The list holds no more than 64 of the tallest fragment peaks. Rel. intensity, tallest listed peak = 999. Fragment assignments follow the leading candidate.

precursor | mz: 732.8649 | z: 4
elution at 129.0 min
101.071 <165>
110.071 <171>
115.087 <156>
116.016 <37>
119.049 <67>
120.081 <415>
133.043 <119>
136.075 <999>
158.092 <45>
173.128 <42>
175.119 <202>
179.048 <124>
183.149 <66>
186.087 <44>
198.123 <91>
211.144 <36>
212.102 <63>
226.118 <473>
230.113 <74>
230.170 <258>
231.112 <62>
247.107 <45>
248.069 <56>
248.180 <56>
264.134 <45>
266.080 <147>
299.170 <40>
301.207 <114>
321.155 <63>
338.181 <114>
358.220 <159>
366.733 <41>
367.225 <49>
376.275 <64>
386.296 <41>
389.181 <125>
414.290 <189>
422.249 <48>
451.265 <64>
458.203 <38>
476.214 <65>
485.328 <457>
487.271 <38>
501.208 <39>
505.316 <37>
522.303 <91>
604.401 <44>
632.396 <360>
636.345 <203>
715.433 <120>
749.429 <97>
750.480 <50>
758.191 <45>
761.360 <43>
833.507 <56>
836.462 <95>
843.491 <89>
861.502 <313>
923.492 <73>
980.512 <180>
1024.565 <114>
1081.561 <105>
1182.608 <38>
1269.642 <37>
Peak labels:
| m/z | ion |
|---|---|
| 101.071 | imm Q |
| 120.081 | imm F |
| 133.043 | imm C(cam) |
| 136.075 | imm Y |
| 158.092 | y1-NH3+ |
| 175.119 | y1+ |
| 186.087 | NA internal |
| 198.123 | PQ-CO internal |
| 212.102 | TQ-H2O internal |
| 226.118 | PQ internal |
| 230.113 | TQ internal |
| 230.170 | tag ion |
| 248.069 | SC(+57.02) internal |
| 299.170 | LNA internal |
| 301.207 | b1+ |
| 321.155 | y2-NH3+ |
| 338.181 | y2+ |
| 386.296 | a2+ |
| 389.181 | QYP internal |
| 414.290 | b2+ |
| 451.265 | y3+ |
| 476.214 | PQYS internal |
| 485.328 | b3+ |
| 522.303 | y4+ |
| 604.401 | a4+ |
| 632.396 | b4+ |
| 636.345 | y5+ |
| 715.433 | b5-H2O+ |
| 749.429 | y6+ |
| 833.507 | a6+ |
| 836.462 | y7+ |
| 843.491 | b6-H2O+ |
| 861.502 | b6+ |
| 923.492 | y8+ |
| 980.512 | y9+ |
| 1024.565 | b7+ |
| 1081.561 | y10+ |
| 1182.608 | y11+ |
| 1269.642 | y12+ |
Peptide matches:
* (+229.16)-AIAFTQYPQYSC(+57.02)STTGSSLNAIYR, 99%
Elemental formula: C127[13C]4H199N32[15N]O41S
Error: -0.7 ppm
Intensity explained: 79%
Cleavages seen: 18 of 23
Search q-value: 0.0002
Protein: Ferrochelatase, mitochondrial (Fech, P22315)
Residues: 184-207
Order taken from the database: T5-Q6, P8-C12

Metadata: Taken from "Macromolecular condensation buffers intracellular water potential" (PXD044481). The biological material was derived from Mus musculus. Recorded for this sample: material: primary lung fibroblasts; tmt channels: control, hypoosmotic, hyperosmotic, low temperature, high temperature (duplicates) mixed in one run. The proteins were cleaved with trypsin. Spectra were recorded on Q Exactive using HCD fragmentation.